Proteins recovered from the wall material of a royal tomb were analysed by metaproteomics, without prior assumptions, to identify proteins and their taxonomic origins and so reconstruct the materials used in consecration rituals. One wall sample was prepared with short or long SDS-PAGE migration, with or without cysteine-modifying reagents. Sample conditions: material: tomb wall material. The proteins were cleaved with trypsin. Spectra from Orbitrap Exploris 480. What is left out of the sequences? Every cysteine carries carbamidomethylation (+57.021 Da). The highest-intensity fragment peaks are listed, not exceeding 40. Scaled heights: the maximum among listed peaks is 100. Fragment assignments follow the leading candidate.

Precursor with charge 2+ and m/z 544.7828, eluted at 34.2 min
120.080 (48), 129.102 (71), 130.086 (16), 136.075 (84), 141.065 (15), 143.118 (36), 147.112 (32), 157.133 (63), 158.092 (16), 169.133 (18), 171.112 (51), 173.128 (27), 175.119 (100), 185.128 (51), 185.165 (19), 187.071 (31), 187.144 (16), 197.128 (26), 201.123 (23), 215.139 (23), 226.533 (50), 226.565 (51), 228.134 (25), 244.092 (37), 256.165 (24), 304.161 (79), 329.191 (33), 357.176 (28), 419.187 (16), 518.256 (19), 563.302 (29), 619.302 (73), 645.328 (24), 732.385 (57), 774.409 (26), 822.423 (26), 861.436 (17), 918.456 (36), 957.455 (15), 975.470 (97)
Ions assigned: y(1) (175.119); y(2) (304.161); y(3) (419.187); y(4) (518.256); y(5) (619.302); y(6) (732.385); y(7) (861.436); y(8) (918.456); y(9) (975.470); b(2) (171.112); b(3) (228.134); b(4) (357.176); y(1)-NH3 (158.092); y(9)-H2O (957.455); a(2) (143.118); TV-CO internal (173.128); GE internal (187.071); LT-CO internal (187.144); LT-H2O internal (197.128); TV internal (201.123); LT internal (215.139); GGE internal (244.092)
Peptide: IGGELTVDER - firm
Molecular formula: C45H77N13O18
Calculated monoisotopic mass: 1087.5510 Da
Error: +0.1 ppm
Cleavages seen: 9 of 9
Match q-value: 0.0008
Precursor neutral mass: 1087.551 Da